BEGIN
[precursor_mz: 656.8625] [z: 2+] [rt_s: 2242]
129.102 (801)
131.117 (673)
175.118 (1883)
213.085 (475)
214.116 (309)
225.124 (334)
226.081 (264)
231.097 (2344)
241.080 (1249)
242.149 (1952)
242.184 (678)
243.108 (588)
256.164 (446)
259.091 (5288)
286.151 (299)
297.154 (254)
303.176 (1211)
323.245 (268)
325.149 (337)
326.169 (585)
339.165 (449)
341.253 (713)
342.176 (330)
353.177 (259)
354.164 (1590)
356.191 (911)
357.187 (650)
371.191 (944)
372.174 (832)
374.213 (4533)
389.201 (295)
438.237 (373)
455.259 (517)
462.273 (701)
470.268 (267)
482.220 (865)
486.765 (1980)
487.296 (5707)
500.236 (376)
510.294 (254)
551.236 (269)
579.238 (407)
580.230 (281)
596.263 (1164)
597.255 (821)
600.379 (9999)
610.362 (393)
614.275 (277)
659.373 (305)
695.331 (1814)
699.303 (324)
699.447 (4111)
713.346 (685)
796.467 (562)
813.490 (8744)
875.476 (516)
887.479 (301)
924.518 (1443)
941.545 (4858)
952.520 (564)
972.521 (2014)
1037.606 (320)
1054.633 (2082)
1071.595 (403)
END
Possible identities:
* EELQNVIIAQR 99%
Modified residues: none
Molecular formula: C56H97N17O19
Calculated monoisotopic mass: 1311.7147 Da
Matched intensity: 81%
Bond coverage: 9 of 10
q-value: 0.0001
Fragment annotation: [(175.12, "y1"), (214.12, "int NV"), (231.10, "a2"), (241.08, "b2-H2O"), (242.15, "int LQ"), (243.11, "int QN"), (259.09, "b2"), (286.15, "y2-NH3"), (303.18, "y2"), (342.18, "int QNV"), (353.18, "int ELQ-H2O"), (354.16, "b3-H2O"), (356.19, "int LQN"), (357.19, "y3-NH3"), (371.19, "int ELQ"), (372.17, "b3"), (374.21, "y3"), (455.26, "int LQNV"), (470.27, "y4-NH3"), (482.22, "b4-H2O"), (487.30, "y4"), (500.24, "b4"), (596.26, "b5-H2O"), (600.38, "y5"), (614.28, "b5"), (695.33, "b6-H2O"), (699.45, "y6"), (713.35, "b6"), (796.47, "y7-NH3"), (813.49, "y7"), (924.52, "y8-NH3"), (941.55, "y8"), (1037.61, "y9-NH3"), (1054.63, "y9")]

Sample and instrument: The sample was prepared from Caenorhabditis elegans. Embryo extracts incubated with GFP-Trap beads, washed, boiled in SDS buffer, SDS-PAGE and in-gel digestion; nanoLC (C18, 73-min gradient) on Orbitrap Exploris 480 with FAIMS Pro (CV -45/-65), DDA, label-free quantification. The digestion used trypsin. Spectra were acquired by HCD fragmentation; the instrument was Orbitrap Exploris 480.